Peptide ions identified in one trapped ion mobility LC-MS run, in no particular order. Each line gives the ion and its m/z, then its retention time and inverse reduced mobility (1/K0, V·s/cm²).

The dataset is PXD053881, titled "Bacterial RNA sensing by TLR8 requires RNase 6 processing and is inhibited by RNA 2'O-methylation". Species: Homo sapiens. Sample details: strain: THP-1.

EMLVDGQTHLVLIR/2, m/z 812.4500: 64.5 min, 1/K0 1.102
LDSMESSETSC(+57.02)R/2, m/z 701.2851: 11.6 min, 1/K0 0.956
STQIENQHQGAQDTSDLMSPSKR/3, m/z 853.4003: 20.7 min, 1/K0 0.964
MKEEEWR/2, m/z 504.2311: 8.9 min, 1/K0 0.829
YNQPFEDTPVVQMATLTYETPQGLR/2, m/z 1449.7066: 86.4 min, 1/K0 1.390
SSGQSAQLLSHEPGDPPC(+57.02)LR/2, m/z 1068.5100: 42.9 min, 1/K0 1.228
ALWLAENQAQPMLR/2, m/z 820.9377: 70.0 min, 1/K0 1.062
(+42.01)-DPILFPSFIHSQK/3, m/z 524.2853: 73.3 min, 1/K0 0.836
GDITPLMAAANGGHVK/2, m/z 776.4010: 42.4 min, 1/K0 1.117
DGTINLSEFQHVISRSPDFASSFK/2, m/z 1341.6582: 81.4 min, 1/K0 1.334
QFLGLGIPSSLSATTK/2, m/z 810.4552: 78.4 min, 1/K0 1.058
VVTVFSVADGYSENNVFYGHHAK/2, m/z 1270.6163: 68.0 min, 1/K0 1.372
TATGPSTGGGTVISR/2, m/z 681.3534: 16.0 min, 1/K0 0.942
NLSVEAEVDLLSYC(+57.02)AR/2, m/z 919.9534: 81.0 min, 1/K0 1.128
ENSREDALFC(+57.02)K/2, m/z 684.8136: 18.6 min, 1/K0 0.942
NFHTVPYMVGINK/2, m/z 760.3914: 49.5 min, 1/K0 1.016
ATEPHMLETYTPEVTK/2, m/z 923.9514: 45.0 min, 1/K0 1.098